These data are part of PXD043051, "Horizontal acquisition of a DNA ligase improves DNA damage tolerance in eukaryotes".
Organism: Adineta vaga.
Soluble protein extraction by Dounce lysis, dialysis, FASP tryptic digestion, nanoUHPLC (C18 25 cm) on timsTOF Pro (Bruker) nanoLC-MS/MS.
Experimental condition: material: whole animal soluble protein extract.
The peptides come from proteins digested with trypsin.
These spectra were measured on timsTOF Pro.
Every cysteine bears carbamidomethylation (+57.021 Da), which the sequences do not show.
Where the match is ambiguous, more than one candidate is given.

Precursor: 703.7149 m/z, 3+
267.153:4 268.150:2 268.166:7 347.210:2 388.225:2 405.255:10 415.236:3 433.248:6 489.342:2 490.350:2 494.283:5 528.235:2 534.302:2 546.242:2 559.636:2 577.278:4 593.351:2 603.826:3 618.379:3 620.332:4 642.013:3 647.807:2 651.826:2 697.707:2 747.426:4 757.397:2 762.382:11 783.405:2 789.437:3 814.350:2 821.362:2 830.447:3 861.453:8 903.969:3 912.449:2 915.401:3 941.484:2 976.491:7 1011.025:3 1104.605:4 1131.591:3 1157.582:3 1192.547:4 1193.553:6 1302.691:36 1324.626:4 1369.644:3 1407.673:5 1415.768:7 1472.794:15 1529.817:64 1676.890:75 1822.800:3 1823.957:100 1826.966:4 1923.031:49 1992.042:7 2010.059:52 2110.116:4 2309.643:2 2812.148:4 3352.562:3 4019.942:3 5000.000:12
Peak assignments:
- b3-H2O, 268.166
- b4-H2O, 415.236
- b4, 433.248
- y4, 489.342
- y5, 618.379
- p-H2O+++, 697.707
- y6, 747.426
- b8-H2O, 789.437
- y15-NH3++, 830.447
- y16-NH3++, 903.969
- y8, 976.491
- y9, 1104.605
- y11, 1302.691
- y12, 1415.768
- y13, 1472.794
- y14, 1529.817
- y15, 1676.890
- y16, 1823.957
- y17, 1923.031
- y18-H2O, 1992.042
- y18, 2010.059
Hits:
- VSVFFGGLPTKNDEETLKK	secure, 99%
Modified residues: none | Formula: C96H153N23O30 | Calculated monoisotopic mass: 2108.1154 Da | Intensity explained: 74% | Backbone bonds with an ion: 13 of 18 | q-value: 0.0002 | Residues whose order the peaks leave open: P9-T10, N12-D13, T16-K19
Further peaks fit a co-eluting peptide: LTSEDVVDQICK (2+, m/z 703.85): b5 546.242, y6 762.382, y7 861.453, y10 1192.547